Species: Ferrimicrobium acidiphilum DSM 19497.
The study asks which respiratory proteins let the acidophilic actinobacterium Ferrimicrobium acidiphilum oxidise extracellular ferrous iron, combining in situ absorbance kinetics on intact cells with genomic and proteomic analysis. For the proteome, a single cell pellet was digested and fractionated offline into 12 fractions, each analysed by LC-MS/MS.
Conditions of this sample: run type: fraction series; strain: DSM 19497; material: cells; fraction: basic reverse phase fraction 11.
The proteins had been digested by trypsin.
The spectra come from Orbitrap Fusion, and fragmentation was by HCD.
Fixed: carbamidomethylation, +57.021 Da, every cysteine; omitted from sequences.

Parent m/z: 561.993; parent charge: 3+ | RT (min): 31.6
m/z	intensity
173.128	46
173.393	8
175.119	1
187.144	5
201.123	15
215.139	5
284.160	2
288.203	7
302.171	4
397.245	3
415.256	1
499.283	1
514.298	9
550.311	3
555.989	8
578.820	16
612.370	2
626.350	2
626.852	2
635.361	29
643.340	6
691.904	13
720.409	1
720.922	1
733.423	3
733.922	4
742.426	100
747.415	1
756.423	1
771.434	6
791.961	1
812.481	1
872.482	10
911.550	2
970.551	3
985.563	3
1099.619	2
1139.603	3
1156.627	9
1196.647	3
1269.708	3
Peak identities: [(175.119, "y1+ +R"), (288.203, "y2+ +L"), (514.298, "y4+ +PE"), (643.340, "y5+ +E"), (771.434, "y6+ +K"), (872.482, "y7+ +T"), (985.563, "y8+ +L"), (1099.619, "y9+ +N"), (550.311, "y9++"), (1156.627, "y10+ +G"), (578.820, "y10++"), (1269.708, "y11+ +I"), (635.361, "y11++"), (691.904, "y12++ +L"), (742.426, "y13++ +T"), (791.961, "y14++ +V"), (201.123, "b2+ +TV"), (302.171, "b3+ +T"), (415.256, "b4+ +L"), (812.481, "b8+"), (1139.603, "y10-NH3+"), (626.350, "y11-H2O++"), (626.852, "y11-NH3++"), (733.423, "y13-H2O++"), (284.160, "b3-H2O+"), (397.245, "b4-H2O+"), (173.128, "a2+"), (555.989, "p-H2O+++"), (187.144, "internal TL-CO"), (215.139, "internal TL"), (733.922, "y13-H2O++ isotope")]
Proposed peptide: TVTLIGNLTKEPELR
Estimated probability: 0.99
Alternative assignments: none in contention
Matched intensity: 93%; Bond coverage: 13 of 14; Protein match: Single-stranded DNA-binding protein (ssb, A0A0D8FW67); Residues: 6-20; Organism: Ferrimicrobium acidiphilum; Stretches of unproven order: P12-E13